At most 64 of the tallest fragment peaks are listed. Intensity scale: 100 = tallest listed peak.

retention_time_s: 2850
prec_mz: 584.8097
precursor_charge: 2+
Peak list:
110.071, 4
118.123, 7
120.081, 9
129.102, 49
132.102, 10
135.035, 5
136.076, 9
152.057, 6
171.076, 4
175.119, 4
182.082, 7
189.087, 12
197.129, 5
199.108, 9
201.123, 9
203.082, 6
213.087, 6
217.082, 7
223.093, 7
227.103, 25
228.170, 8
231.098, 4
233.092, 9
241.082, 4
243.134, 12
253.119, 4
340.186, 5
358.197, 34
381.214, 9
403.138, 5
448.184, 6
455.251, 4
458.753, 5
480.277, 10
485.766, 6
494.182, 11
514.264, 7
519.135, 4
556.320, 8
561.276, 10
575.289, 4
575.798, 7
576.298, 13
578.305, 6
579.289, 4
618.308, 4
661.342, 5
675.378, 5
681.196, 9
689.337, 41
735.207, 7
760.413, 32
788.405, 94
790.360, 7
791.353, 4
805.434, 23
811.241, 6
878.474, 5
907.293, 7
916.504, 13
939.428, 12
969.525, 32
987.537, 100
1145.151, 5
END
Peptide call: REAGFQVKAY (99%)
Modified residues: none
Molecular formula: C53H81N15O15
Calculated monoisotopic mass: 1167.6037 Da
Precursor error: +1.0 ppm
Bond coverage: 5 of 9
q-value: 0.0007
Protein: Fc receptor-like A (FCRLA, Q7L513)
Position in protein: 56-65
Protein's organism: Homo sapiens
Observed mass: 1167.605 Da
Peaks accounted for:
120.08 F immonium
136.08 Y immonium
182.08 y1
228.17 int(VK)
253.12 y2
381.21 y3
458.75 b8 2+
480.28 y4
561.28 b5
575.80 precursor-H2O 2+
576.30 precursor-NH3 2+
661.34 a6
689.34 b6
760.41 a7
788.41 b7
916.50 b8
969.53 b9-H2O
987.54 b9

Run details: Material from Homo sapiens was analysed. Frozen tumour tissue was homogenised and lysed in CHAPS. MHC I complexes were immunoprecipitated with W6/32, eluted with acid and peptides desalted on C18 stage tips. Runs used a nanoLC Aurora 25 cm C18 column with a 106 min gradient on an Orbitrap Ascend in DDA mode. Experimental condition: material: primary tumor tissue (colon); clinical group: colorectal adenocarcinoma; extract: HLA class I peptides (W6/32 immunoprecipitation). No protease was added before measurement. Acquired on Orbitrap Ascend.